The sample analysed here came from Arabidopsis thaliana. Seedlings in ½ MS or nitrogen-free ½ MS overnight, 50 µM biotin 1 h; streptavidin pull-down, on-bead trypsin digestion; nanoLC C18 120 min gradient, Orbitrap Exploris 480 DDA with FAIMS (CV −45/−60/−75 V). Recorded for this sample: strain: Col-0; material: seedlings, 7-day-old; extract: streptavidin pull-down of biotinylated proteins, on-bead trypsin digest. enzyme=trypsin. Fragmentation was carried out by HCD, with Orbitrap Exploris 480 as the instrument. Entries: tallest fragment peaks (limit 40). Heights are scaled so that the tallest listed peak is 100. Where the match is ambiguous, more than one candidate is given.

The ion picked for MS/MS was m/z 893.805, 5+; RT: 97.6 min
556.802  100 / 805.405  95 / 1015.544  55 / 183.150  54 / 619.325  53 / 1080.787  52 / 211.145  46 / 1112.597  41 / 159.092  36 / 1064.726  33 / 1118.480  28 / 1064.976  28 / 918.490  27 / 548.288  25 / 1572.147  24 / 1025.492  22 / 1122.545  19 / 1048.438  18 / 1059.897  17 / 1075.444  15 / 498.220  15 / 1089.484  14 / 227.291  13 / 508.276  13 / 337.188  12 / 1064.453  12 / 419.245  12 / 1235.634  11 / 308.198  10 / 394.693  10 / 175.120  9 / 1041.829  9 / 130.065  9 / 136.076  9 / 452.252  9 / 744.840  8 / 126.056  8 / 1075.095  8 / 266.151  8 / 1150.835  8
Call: IPPGMEFNHIVPHGGDMEDTDGNEEHPTSPDPPIWAEIMR
ID confidence: fairly high, 90%
Formula: C194H286N52O64S3 | Theoretical neutral mass: 4463.9886 Da | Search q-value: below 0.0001 | Organism: Arabidopsis thaliana | Measured neutral mass: 4463.989 Da | Residues whose order the peaks leave open: I1-P2, G4-V11, P12-D31, I38-M39
Explained peaks: {"175.120": "y1", "419.245": "y3", "548.288": "y4", "619.325": "y5", "805.405": "y6", "918.490": "y7", "1015.544": "y8", "508.276": "y8(2+)", "1112.597": "y9", "556.802": "y9(2+)", "211.145": "b2", "308.198": "b3", "1235.634": "b11", "1118.480": "b31(3+)", "1150.835": "b32(3+)", "394.693": "y6-17(2+)", "183.150": "a2", "498.220": "PTSPD internal", "159.092": "imm W"}